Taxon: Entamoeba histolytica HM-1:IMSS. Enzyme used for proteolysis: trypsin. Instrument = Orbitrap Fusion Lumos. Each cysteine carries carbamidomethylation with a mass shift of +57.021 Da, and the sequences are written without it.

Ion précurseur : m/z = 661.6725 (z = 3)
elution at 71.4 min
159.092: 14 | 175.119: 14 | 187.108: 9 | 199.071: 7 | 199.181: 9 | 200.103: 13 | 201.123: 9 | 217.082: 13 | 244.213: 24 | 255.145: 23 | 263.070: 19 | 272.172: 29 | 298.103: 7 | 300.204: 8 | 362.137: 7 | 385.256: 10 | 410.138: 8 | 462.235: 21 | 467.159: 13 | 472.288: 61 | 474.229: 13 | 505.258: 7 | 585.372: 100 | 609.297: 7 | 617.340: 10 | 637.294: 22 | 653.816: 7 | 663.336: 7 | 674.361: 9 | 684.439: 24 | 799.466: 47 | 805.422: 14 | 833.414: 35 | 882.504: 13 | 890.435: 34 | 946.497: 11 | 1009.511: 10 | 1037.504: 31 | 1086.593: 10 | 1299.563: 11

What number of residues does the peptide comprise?
It contains 17 residues.

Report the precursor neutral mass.
It comes to 1981.996 Da, via (m/z − 1.00728) × 3.

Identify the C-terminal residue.
R (arginine).

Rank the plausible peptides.
TDTRYPVGFM(ox)DVLSIPR
Estimated probability: 0.99

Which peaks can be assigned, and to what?
| m/z | ion |
|---|---|
| 175.119 | y1 |
| 272.172 | y2 |
| 385.256 | y3 |
| 472.288 | y4 |
| 585.372 | y5 |
| 684.439 | y6 |
| 799.466 | y7 |
| 946.497 | y8 |
| 217.082 | b2 |
| 474.229 | b4 |
| 637.294 | b5 |
| 833.414 | b7 |
| 890.435 | b8 |
| 1037.504 | b9 |
| 1299.563 | b11 |
| 255.145 | y2-NH3 |
| 882.504 | y8-CH4SO |
| 1086.593 | y10-CH4SO |
| 199.071 | b2-H2O |
| 609.297 | a5 |
| 805.422 | a7 |
| 1009.511 | a9 |
| 201.123 | int. LS |
| 263.070 | int. M(ox)D |
| 362.137 | int. M(ox)DV |
| 410.138 | int. FM(ox)D |
| 467.159 | int. GFM(ox)D |

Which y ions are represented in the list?
y1, y2, y3, y4, y5, y6, y7 and y8.